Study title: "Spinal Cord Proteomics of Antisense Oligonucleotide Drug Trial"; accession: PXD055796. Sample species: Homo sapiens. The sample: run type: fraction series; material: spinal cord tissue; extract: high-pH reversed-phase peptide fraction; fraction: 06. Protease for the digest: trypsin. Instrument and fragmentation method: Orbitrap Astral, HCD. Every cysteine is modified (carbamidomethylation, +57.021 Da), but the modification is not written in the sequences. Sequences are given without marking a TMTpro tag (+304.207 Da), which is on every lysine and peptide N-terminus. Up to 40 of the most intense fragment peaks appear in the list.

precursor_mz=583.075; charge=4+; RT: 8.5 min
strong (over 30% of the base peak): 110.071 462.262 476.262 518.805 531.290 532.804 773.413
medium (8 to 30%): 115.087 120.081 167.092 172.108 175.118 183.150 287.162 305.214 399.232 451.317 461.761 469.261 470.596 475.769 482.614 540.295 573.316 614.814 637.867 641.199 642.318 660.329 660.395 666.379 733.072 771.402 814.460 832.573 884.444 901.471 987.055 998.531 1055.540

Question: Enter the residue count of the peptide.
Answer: Peptide length = 18 residues.

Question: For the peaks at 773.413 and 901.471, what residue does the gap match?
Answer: The difference is 128.058, which corresponds to glutamine (Q), residue mass 128.059.

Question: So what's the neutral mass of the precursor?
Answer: In daltons, 2328.271, from (m/z − 1.00728) × 4.

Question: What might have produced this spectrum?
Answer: MHLAGHLPLGPQLEQLDR
Match confidence: 0.99

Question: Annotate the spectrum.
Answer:
110.071 → immonium H
175.118 → y1+
287.162 → b2++
305.214 → intact tag
476.262 → b6++
531.290 → y4+
532.804 → b7++
573.316 → b2+
637.867 → b9++
642.318 → y5-H2O+
660.329 → y5+
666.379 → b10++
773.413 → y6+
814.460 → b5+
884.444 → y7-NH3+
901.471 → y7+
998.531 → y8+
1055.540 → y9+